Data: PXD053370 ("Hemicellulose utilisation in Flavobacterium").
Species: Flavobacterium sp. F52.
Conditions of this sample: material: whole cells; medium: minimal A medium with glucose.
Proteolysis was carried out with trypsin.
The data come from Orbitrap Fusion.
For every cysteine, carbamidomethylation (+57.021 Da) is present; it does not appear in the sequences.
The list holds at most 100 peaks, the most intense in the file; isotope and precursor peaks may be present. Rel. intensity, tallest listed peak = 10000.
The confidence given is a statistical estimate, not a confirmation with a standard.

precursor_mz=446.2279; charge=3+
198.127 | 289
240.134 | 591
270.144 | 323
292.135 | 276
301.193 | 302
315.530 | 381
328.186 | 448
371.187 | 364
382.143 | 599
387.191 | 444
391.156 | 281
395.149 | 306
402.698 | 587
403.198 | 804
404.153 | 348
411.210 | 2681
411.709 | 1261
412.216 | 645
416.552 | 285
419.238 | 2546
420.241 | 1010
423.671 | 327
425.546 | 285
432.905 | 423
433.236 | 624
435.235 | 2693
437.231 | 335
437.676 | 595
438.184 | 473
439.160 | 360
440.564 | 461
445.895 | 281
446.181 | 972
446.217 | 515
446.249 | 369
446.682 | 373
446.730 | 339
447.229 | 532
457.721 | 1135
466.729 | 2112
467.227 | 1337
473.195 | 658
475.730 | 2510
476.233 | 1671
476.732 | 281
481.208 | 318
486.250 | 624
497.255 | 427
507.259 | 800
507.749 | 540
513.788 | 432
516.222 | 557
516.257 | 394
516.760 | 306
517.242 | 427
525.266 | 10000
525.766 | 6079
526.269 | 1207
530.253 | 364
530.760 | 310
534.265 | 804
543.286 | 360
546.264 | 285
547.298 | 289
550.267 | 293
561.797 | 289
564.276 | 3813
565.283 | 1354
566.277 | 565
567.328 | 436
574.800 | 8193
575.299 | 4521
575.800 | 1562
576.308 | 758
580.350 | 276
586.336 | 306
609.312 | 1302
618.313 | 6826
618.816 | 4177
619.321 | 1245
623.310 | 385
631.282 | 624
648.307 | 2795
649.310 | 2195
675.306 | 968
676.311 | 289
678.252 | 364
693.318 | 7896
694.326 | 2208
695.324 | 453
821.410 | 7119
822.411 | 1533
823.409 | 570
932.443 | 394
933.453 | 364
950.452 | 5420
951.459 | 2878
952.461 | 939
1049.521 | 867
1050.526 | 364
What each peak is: 270.144: b3-H2O, 328.186: int(VVE), 402.698: y6-NH3²⁺, 411.210: y6²⁺, 411.709: y6²⁺ 13C, 435.235: y3, 466.729: y7-H2O²⁺, 467.227: y7-H2O²⁺ 13C, 475.730: y7²⁺, 476.233: y7²⁺ 13C, 476.732: y7²⁺ 13C2, 516.257: b5, 525.266: y8²⁺, 525.766: y8²⁺ 13C, 526.269: y8²⁺ 13C2, 546.264: y4-H2O, 564.276: y4, 565.283: y4 13C, 574.800: y9²⁺, 575.299: y9²⁺ 13C, 575.800: y9²⁺ 13C2, 609.312: y10-H2O²⁺, 618.313: y10²⁺, 618.816: y10²⁺ 13C, 619.321: y10²⁺ 13C2, 675.306: y5-H2O, 676.311: y5-H2O 13C, 693.318: y5, 694.326: y5 13C, 695.324: y5 13C2, 821.410: y6, 822.411: y6 13C, 823.409: y6 13C2, 932.443: y7-H2O, 933.453: y7-H2O 13C, 950.452: y7, 951.459: y7 13C, 952.461: y7 13C2, 1049.521: y8, 1050.526: y8 13C
Top candidate: TSVVEKEEYPR
Certainty: confident, 99%
Theoretical neutral mass: 1335.6670 Da
Share of listed intensity explained: 74%
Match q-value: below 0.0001